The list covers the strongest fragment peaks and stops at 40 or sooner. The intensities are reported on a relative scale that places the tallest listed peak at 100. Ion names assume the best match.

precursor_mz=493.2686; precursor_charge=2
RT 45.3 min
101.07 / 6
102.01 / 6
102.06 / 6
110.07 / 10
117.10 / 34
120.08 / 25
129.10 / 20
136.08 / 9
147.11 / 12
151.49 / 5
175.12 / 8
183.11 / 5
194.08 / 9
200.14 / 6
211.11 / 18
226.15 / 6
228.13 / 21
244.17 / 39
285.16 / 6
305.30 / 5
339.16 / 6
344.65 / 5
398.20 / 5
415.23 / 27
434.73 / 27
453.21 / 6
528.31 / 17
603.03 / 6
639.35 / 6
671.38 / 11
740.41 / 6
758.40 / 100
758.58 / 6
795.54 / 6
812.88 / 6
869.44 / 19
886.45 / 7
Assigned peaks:
y1: 147.11
y2: 244.17
y4: 415.23
y5: 528.31
y6: 671.38
y7: 758.40
b2: 228.13
y1-18: 129.10
y2-18: 226.15
y4-17: 398.20
y8-17: 869.44
y8-18^2: 434.73
b2-17: 211.11
a2: 200.14
internal LGN: 285.16
imm Q: 101.07
Rank 1: VQSE(+14.02)LGNPK
Certainty: 90%
PTMs: methylation on E4; Calculated monoisotopic mass: 984.5240 Da; Mass error: -1.4 ppm; Matched intensity: 65%; Residues whose order the peaks leave open: V1-Q2, G6-N7

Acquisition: organism=Saccharomyces cerevisiae. Sample conditions: material: mitochondria. Digestion enzyme: trypsin. The experiment used Orbitrap Exploris 480 as its mass spectrometer.